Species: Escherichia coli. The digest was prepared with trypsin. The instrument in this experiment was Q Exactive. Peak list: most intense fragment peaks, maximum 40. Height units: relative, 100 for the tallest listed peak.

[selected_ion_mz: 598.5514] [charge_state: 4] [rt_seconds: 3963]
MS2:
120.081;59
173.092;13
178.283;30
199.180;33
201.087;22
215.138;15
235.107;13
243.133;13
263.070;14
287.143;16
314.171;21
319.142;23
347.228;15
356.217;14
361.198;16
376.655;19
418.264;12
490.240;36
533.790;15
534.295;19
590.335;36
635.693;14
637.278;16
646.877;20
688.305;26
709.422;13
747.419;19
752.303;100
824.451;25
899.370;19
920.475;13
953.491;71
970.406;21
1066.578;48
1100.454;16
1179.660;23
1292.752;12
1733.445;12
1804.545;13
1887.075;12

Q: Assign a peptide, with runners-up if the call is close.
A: RGFEM[Oxidation]DFAELLLEDYKASLK
Probability: 0.99
Alternative assignments: nothing close

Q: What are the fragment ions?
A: y3 = 347.23 | y4 = 418.26 | y6 = 709.42 | y7 = 824.45 | y8 = 953.49 | y9 = 1066.58 | y9 2+ = 533.79 | y10 = 1179.66 | y10 2+ = 590.34 | y11 = 1292.75 | y11 2+ = 646.88 | b3 = 361.20 | b4 = 490.24 | b5 = 637.28 | b5 2+ = 319.14 | b6 = 752.30 | b6 2+ = 376.66 | b7 = 899.37 | b8 = 970.41 | b6-CH4SO = 688.31 | int AE-CO = 173.09 | int AE = 201.09 | int EL-CO = 215.14 | int EL = 243.13 | int M[Oxidation]D = 263.07 | int AEL = 314.17 | int ELL = 356.22 | imm(F) = 120.08 | y9 2+ isotope = 534.30

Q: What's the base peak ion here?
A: The peak at m/z 752.303 belongs to b6, i.e. the first 6 residues (RGFEMD), charge 1+.

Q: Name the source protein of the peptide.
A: Glutamate decarboxylase alpha (gadA, P58228), residues 427 to 446; the same sequence is also encoded elsewhere (other genes: 1).